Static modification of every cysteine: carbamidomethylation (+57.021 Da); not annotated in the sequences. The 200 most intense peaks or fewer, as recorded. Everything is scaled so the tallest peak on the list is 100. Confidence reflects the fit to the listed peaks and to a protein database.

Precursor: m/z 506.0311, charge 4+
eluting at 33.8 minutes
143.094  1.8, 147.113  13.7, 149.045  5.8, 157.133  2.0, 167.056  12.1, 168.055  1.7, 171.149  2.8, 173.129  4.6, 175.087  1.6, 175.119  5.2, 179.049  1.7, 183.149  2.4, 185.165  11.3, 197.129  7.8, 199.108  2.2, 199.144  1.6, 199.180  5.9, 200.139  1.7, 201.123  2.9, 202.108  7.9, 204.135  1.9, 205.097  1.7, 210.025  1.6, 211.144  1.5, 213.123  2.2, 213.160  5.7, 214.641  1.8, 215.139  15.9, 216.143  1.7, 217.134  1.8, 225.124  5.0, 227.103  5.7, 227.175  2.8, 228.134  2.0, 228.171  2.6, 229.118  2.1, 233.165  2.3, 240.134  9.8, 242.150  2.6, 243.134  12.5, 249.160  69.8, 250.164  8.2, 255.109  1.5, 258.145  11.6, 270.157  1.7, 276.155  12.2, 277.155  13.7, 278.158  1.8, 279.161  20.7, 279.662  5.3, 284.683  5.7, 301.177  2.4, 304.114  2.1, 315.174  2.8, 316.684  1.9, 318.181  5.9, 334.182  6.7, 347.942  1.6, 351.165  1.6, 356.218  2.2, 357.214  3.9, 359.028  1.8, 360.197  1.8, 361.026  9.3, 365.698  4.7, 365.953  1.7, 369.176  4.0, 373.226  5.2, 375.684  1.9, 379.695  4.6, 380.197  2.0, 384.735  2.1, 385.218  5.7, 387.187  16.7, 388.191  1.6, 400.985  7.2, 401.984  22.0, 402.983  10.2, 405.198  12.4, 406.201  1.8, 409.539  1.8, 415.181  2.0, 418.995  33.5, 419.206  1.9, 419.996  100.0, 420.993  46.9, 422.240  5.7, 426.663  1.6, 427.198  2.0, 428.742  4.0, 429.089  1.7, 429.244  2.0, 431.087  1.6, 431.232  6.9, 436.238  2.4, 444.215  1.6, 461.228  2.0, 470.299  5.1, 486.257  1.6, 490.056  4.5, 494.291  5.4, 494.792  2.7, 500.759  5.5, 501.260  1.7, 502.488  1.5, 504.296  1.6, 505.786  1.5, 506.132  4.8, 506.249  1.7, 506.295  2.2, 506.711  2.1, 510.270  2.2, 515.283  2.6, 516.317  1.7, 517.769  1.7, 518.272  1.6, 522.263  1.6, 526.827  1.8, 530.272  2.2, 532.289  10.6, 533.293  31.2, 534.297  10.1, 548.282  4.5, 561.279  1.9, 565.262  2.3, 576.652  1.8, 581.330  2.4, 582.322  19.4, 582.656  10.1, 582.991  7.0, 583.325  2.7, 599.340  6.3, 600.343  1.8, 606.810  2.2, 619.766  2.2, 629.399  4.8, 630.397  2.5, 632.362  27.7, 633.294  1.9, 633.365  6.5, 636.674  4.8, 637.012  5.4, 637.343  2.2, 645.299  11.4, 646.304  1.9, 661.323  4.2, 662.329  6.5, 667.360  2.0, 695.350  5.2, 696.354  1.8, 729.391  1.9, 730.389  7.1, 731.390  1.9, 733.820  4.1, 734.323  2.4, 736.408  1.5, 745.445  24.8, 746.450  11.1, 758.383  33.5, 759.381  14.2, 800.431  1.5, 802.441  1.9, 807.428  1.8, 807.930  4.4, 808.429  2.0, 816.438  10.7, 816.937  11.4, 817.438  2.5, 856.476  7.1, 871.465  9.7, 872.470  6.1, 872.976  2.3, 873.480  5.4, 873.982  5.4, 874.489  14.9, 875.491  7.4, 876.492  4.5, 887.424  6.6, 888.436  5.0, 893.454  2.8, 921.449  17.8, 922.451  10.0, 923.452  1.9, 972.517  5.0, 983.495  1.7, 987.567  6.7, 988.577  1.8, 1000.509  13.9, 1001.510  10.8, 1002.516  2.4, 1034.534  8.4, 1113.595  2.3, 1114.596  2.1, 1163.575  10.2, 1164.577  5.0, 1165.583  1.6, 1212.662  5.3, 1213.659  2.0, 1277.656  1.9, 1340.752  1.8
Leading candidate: LYLDRFPELELVKEEK
Reliability: firm
Competing matches: none in contention
Mods: none
Molecular formula: C94H149N21O28
Calculated monoisotopic mass: 2020.0881 Da
Mass error: +3.6 ppm
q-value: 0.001
Source protein: Pseudaminic acid biosynthesis-associated methylase (Cthe_2231, A3DHK4)
Position in protein: 180-195
Marked peaks: 147.11 is y1, 249.16 is a2, 250.16 is a2 isotope, 258.15 is y2-H2O, 276.16 is y2, 277.16 is b2, 278.16 is b2 isotope, 316.68 is y5++, 356.22 is LEL internal, 357.21 is VKE internal, 373.23 is y6++, 385.22 is LDR internal, 387.19 is y3-H2O, 388.19 is y3-H2O isotope, 405.20 is y3, 406.20 is y3 isotope, 419.21 is DRF internal, 428.74 is y7-H2O++, 429.24 is y7-H2O++ isotope, 470.30 is ELVK internal, 486.26 is VKEE internal, 494.29 is y8++, 494.79 is y8++ isotope, 515.28 is y4-H2O, 517.77 is b8++, 518.27 is b8++ isotope, 530.27 is RFPE internal, 532.29 is LDRF internal, 533.29 is y4, 534.30 is y4 isotope, 548.28 is YLDR internal, 582.32 is y14+++, 582.66 is y14+++ isotope, 582.99 is y14+++ 2nd isotope, 583.33 is y14+++ 3rd isotope, 632.36 is y5, 633.37 is y5 isotope, 636.67 is y15+++, 637.01 is y15+++ isotope, 637.34 is y15+++ 2nd isotope, 745.45 is y6, 746.45 is y6 isotope, 807.43 is y13-H2O++, 807.93 is y13-NH3++, 808.43 is y13-NH3++ isotope, 816.44 is y13++, 816.94 is y13++ isotope, 817.44 is y13++ 2nd isotope, 856.48 is y7-H2O, 874.49 is y7, 875.49 is y7 isotope, 876.49 is y7 2nd isotope, 987.57 is y8, 988.58 is y8 isotope, 1034.53 is b8

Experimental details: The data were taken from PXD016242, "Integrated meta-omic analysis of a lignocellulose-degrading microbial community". Recorded for this sample: organism: SEM1b microbial consortium (Ruminiclostridium thermocellum, Coprothermobacter proteolyticus, Methanothermobacter thermautotrophicus and others); material: cells from culture; medium: spruce cellulose medium; time: 13 h. Cleavage enzyme: trypsin. Instrument: Q Exactive (fragmentation by HCD).